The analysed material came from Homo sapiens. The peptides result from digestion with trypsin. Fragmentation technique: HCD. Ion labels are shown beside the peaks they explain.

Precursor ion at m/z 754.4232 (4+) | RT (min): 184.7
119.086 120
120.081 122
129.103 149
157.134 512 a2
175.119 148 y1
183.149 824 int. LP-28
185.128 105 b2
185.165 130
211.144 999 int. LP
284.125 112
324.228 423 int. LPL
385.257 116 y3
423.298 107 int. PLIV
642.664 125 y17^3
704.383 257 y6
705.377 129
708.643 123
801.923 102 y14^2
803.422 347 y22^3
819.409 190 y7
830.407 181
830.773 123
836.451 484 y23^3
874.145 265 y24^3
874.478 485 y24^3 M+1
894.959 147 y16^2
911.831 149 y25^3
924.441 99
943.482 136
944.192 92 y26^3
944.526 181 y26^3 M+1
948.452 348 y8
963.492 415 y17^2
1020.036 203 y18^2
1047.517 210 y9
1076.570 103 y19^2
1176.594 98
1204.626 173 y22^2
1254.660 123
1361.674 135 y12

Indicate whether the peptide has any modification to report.
No modification to report.

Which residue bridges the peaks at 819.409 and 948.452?
For a gap of 129.043, the match is glutamate (E), with residue mass 129.043.

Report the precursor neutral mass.
From (m/z − 1.00728) × 4 we get 3013.664 Da.

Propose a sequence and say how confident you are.
ALPLIVGAQLIHADKLGEKVEDSTMPIR
Confidence: 99%

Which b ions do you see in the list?
b2.

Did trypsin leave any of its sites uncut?
2, on the C-terminal side of K15 and K19.

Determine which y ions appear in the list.
y1, y3, y6, y7, y8, y9, y12, y14, y16, y17, y18, y19, y22, y23, y24, y25 and y26.